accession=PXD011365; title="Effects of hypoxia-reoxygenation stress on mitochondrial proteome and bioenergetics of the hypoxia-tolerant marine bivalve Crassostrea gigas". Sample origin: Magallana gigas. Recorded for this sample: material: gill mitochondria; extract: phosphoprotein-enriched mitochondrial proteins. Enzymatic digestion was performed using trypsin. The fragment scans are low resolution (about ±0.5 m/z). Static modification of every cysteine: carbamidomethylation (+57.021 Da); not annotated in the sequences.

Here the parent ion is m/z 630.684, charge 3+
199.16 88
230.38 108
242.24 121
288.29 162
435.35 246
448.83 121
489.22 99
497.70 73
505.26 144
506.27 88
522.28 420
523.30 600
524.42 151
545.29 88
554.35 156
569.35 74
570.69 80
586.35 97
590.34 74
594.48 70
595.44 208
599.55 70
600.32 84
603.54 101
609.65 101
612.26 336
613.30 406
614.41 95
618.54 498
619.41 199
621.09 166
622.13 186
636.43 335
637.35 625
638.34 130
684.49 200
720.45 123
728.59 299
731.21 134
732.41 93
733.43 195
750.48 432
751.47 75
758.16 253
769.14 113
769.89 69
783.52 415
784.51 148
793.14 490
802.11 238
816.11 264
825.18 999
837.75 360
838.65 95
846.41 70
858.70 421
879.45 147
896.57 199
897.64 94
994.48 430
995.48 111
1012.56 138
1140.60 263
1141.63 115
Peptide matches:
1) LQPAIIFIDEIDSFLR 99%
Modifications: none; Chemical formula: C89H140N20O25; Matched intensity: 69%; Cleavages seen: 12 of 15
Peaks accounted for:
- 242.24: b2+
- 288.29: y2+
- 435.35: y3+
- 448.83: b8++
- 505.26: y4-NH3+ or b5-H2O+
- 522.28: y4+
- 523.30: b5+
- 524.42: b5+ M+1
- 545.29: y9-H2O++
- 554.35: y9++
- 570.69: b10++
- 618.54: b11-H2O++
- 636.43: b6+
- 637.35: y5+
- 638.34: y5+ M+1
- 684.49: y11++
- 728.59: b13++
- 733.43: y6-NH3+
- 750.48: y6+
- 751.47: y6+ M+1
- 783.52: b7+
- 784.51: b7+ M+1
- 793.14: b14-H2O++
- 802.11: b14++
- 816.11: y14-H2O++
- 825.18: y14++
- 858.70: b15++
- 879.45: y7+
- 896.57: b8+
- 897.64: b8+ M+1
- 994.48: y8+
- 995.48: y8+ M+1
- 1140.60: b10+
- 1141.63: b10+ M+1